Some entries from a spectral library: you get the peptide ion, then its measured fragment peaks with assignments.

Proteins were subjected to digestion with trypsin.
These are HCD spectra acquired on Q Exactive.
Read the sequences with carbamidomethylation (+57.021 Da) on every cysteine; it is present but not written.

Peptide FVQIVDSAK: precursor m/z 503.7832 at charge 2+
110.071 : 3
117.102 : 1
120.081 : 58 <immonium F>
127.088 : 1
129.065 : 2
129.102 : 11 <y1-H2O>
130.086 : 6 <y1-NH3>
136.075 : 3
143.117 : 7
147.113 : 12 <y1>
149.032 : 1
149.045 : 20
150.046 : 1
158.067 : 1
158.092 : 1
167.055 : 51
168.054 : 4
170.105 : 1
171.113 : 5
173.091 : 2
173.128 : 2
175.119 : 5
186.063 : 2
187.071 : 1
196.143 : 1
197.128 : 5
200.138 : 1 <y2-H2O>
201.123 : 1 <y2-NH3>
208.147 : 1
211.144 : 1
213.159 : 1
214.154 : 4
215.101 : 2
218.148 : 4 <y2>
219.149 : 51 <a2>
221.083 : 4
224.138 : 2
225.042 : 1
228.134 : 4
239.070 : 1
239.094 : 15
240.094 : 3
242.148 : 2
244.091 : 1
246.179 : 3
247.144 : 8 <b2>
247.172 : 1
256.092 : 1
256.127 : 2
258.107 : 3
260.141 : 1 <y5 2+>
281.050 : 9
282.050 : 2
283.027 : 1
284.123 : 2 <int. VDS-H2O>
286.144 : 3
299.061 : 100
300.025 : 1
301.057 : 1
302.134 : 1 <int. VDS>
303.175 : 4
305.182 : 11 <y3>
324.189 : 2
326.966 : 2
327.165 : 1
341.016 : 2
341.215 : 2 <int. VQI>
344.976 : 27
347.226 : 2
358.981 : 1
359.028 : 18
371.708 : 8 <y7-H2O 2+>
375.200 : 5 <b3>
415.036 : 23
418.266 : 2
418.990 : 2
420.208 : 10 <y4>
438.230 : 3
439.222 : 3
467.225 : 1
501.261 : 1 <y5-H2O>
508.238 : 1
519.274 : 16 <y5>
525.260 : 1
526.252 : 1
543.277 : 1
553.365 : 1
590.349 : 1
596.298 : 2
632.360 : 15 <y6>
649.279 : 2
742.409 : 5 <y7-H2O>
743.393 : 19 <y7-NH3>
760.418 : 14 <y7>
859.483 : 3 <y8>
892.358 : 2
How sure: 0.99

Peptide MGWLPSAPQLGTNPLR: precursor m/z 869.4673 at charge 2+
120.080 : 2
129.102 : 2
130.065 : 1
132.080 : 1
135.080 : 2
157.097 : 2 <int. PS-CO>
159.091 : 76 <immonium W>
167.081 : 3 <int. PS-H2O>
175.118 : 3 <y1>
185.092 : 3 <int. PS>
187.086 : 6
189.069 : 4 <b2>
202.119 : 1
207.504 : 2
207.529 : 2
207.548 : 1
226.118 : 5 <int. PQ>
238.118 : 8 <int. PSA-H2O>
244.107 : 12 <int. GW>
246.089 : 1
256.129 : 5 <int. PSA>
258.088 : 2
272.174 : 4 <int. WL-CO>
300.170 : 1 <int. WL>
301.858 : 2
329.194 : 1
330.126 : 2
331.181 : 2
339.203 : 2 <int. PQL>
347.153 : 6 <a3>
357.190 : 4 <int. GWL>
359.175 : 1
368.229 : 1 <y3-NH3>
369.217 : 2
375.147 : 62 <b3>
377.146 : 2
385.255 : 4 <y3>
443.210 : 1
444.204 : 2
460.238 : 6 <a4>
482.273 : 1 <y4-NH3>
488.230 : 9 <b4>
489.768 : 1 <y9-NH3 2+>
498.286 : 9 <y9 2+>
533.803 : 3 <y10 2+>
566.325 : 1
594.319 : 1 <int. PSAPQL>
600.347 : 1 <y5>
602.275 : 1
611.314 : 2 <int. PQLGTN>
625.845 : 9 <y12 2+>
630.267 : 2
657.364 : 10 <y6>
682.384 : 2 <y13 2+>
715.352 : 1
725.336 : 1 <b7-H2O>
743.347 : 2 <b7>
770.453 : 6 <y7>
898.504 : 2 <y8>
995.560 : 42 <y9>
1066.599 : 6 <y10>
1094.573 : 1
1153.623 : 9 <y11>
1232.662 : 3 <y12-H2O>
1233.651 : 4 <y12-NH3>
1250.682 : 100 <y12>
1363.762 : 4 <y13>
How sure: 0.90

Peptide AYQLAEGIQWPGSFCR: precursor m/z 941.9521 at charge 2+
120.081 : 8 <immonium F>
129.067 : 3
136.076 : 19 <immonium Y>
149.150 : 3
161.513 : 4
175.119 : 10 <y1>
185.128 : 7 <int. LA>
186.086 : 3
201.086 : 5 <int. AE>
207.112 : 22 <a2>
208.089 : 6
208.108 : 5
214.156 : 4 <int. QL-CO>
228.134 : 3
230.076 : 4
235.108 : 23 <b2>
242.150 : 10 <int. QL>
252.133 : 4
258.108 : 4 <int. AEG>
292.129 : 17 <int. YQ>
296.160 : 4
299.172 : 4 <int. GIQ>
313.185 : 5 <int. QLA>
335.147 : 4 <y2>
343.162 : 4
363.166 : 52 <b3>
367.201 : 4
389.183 : 6 <int. PGSF>
393.138 : 6
405.212 : 6 <int. YQL>
434.207 : 4
476.250 : 15 <b4>
482.218 : 8 <y3>
502.268 : 5
519.288 : 5 <a5>
547.284 : 9 <b5>
575.245 : 5
593.266 : 3
626.268 : 10 <y5>
661.314 : 4
663.296 : 4
706.307 : 13 <y6-NH3>
707.299 : 5
723.323 : 100 <y6>
725.320 : 8
733.350 : 7 <b7>
846.437 : 6 <b8>
892.373 : 5 <y7-NH3>
909.402 : 42 <y7>
1019.444 : 6 <y8-H2O>
1020.431 : 10 <y8-NH3>
1037.464 : 35 <y8>
1150.542 : 8 <y9>
1160.565 : 5 <b10>
1207.567 : 42 <y10>
1318.567 : 4
1336.619 : 28 <y11>
1338.597 : 9
1407.636 : 31 <y12>
1471.807 : 4
1520.713 : 11 <y13>
How sure: 0.99